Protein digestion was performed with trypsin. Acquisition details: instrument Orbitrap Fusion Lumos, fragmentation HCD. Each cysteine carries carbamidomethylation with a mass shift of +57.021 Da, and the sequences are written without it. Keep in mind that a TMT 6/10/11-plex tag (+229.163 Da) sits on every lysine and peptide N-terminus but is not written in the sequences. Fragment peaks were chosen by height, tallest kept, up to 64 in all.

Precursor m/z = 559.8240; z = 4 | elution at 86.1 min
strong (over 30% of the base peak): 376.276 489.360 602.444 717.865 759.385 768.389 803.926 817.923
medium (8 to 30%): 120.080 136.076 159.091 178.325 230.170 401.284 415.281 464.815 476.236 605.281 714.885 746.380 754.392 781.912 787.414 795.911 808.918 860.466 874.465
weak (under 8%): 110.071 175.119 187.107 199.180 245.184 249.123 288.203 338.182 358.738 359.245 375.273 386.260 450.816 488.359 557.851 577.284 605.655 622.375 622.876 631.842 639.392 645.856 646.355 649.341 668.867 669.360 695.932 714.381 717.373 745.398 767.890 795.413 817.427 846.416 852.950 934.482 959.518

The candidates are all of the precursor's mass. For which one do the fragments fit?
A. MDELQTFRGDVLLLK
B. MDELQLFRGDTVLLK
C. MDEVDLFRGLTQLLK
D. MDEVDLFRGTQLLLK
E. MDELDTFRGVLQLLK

MDELQLFRGDTVLLK (B). A count of matched b and y ions gives 10 for A, 14 for B, 8 for C, 8 for D and 8 for E.

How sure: 0.99
Fragment assignments:
y1 +K: 376.28
y2 +L: 489.36
y2++: 245.18
y3 +L: 602.44
y9++: 639.39
y10++ +L: 695.93
b2 +MD: 476.24
b3 +E: 605.28
b5 +LQ: 846.42
b8++ +LFR: 631.84
b10++ +GD: 717.87
b11++ +T: 768.39
b12++ +V: 817.92
b13++ +L: 874.47
y1-NH3: 359.25
b11-H2O++: 759.39
b12-H2O++: 808.92
a3: 577.28
imm(F): 120.08
whole tag: 230.17